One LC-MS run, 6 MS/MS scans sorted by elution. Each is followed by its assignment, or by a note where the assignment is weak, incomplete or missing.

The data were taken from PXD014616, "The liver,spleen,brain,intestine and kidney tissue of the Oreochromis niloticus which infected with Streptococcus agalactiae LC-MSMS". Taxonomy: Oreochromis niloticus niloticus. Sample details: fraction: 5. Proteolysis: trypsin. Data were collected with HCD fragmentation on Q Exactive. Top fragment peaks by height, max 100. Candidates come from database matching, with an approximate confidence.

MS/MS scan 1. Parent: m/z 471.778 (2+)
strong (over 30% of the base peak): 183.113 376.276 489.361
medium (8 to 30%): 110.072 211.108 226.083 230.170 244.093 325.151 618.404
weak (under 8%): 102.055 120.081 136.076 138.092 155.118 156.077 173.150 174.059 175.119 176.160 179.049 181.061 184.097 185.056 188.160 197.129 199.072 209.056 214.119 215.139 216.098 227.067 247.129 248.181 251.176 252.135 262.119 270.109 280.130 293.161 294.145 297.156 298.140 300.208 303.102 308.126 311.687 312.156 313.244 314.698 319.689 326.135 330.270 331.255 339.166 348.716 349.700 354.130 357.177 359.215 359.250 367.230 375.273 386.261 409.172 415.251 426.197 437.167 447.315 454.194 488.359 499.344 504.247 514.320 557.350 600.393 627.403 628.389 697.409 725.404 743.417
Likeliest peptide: unidentified

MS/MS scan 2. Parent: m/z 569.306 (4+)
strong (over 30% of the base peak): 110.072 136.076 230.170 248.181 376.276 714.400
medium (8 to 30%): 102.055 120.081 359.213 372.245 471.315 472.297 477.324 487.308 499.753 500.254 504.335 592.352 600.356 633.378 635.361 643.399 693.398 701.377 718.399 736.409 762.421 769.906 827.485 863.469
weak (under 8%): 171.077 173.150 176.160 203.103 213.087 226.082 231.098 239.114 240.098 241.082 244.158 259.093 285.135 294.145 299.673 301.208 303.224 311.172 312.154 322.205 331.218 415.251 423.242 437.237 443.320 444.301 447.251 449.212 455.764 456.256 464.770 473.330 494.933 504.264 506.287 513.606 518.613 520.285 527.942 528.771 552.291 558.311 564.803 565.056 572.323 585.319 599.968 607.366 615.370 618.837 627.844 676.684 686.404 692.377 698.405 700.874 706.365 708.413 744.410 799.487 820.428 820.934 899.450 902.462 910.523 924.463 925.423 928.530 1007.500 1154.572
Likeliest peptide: unknown

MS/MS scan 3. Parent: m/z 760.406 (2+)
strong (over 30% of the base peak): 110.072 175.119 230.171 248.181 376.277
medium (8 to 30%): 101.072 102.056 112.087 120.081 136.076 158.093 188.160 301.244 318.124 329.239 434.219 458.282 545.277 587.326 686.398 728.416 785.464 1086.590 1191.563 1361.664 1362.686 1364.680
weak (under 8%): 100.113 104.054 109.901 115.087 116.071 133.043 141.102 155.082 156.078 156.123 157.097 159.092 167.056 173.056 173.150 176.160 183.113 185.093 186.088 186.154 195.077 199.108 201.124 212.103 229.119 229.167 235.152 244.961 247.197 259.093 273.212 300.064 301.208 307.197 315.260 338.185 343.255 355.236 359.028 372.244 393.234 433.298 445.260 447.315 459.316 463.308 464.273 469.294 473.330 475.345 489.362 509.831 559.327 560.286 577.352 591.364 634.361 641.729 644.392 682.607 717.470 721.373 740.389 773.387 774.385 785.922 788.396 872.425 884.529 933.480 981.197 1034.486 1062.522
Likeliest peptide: (tmt)-VEEVVVSDVC(cam)R
Confidence: good
Modified residues: a TMT 6/10/11-plex tag on the N-terminus and carbamidomethylation on C10
Intensity explained: 44%
Protein: Glucosamine 6-phosphate N-acetyltransferase (GNPNAT1, A0A669EEN9)
Position in protein: 141-151
Fragment ions: {"230.171": "tag ion", "175.119": "y1", "434.219": "y3", "329.239": "b1", "301.244": "a1", "1086.590": "b8", "785.464": "b5", "587.326": "b3", "686.398": "b4", "112.087": "immonium R-NH3", "158.093": "y1-NH3", "458.282": "b2", "318.124": "y2-NH3", "102.056": "immonium E", "1191.563": "y10", "133.043": "immonium C(cam)", "884.529": "b6", "559.327": "a3", "1062.522": "y9", "933.480": "y8"}

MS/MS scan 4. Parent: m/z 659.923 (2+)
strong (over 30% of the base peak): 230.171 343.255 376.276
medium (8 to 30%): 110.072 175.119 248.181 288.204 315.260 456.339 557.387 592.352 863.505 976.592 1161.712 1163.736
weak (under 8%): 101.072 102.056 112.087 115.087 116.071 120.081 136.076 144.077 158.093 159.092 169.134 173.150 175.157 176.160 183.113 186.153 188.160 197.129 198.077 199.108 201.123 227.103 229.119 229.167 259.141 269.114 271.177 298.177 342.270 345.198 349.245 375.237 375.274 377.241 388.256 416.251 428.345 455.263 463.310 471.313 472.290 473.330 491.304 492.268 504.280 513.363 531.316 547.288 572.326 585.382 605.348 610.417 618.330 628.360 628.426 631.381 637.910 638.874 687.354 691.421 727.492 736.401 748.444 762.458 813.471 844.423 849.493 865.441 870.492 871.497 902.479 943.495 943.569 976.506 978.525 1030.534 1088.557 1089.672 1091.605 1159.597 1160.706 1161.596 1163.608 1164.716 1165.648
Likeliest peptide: (tmt)-IITATVDK(tmt)
Confidence: speculative
Competing matches: (tmt)-IITTAVDK(tmt) (speculative)
These differ by one swap of neighbours.
Fragment ions (first sequence): {"230.171": "tag ion", "376.276": "y1", "343.255": "b1", "315.260": "a1", "456.339": "b2", "976.592": "y7", "863.505": "y6", "557.387": "b3", "628.426": "b4", "943.569": "b7", "762.458": "y5", "491.304": "y2", "691.421": "y4", "428.345": "a2", "610.417": "b4-H2O"}

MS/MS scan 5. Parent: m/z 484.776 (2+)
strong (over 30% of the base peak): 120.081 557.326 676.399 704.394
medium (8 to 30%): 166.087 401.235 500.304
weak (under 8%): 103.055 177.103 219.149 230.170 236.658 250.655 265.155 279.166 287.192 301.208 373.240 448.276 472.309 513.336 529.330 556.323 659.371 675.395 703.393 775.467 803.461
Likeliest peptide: no peptide assigned

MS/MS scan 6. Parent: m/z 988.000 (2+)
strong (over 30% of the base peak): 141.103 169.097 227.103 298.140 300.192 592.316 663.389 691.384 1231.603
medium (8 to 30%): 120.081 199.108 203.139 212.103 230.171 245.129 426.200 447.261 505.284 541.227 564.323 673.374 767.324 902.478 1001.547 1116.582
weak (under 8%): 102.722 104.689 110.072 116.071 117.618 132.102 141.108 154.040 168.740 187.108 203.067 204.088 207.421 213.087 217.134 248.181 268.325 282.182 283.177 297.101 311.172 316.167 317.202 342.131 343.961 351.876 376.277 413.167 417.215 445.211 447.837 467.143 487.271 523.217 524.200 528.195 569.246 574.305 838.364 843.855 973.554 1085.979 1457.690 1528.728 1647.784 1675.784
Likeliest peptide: unknown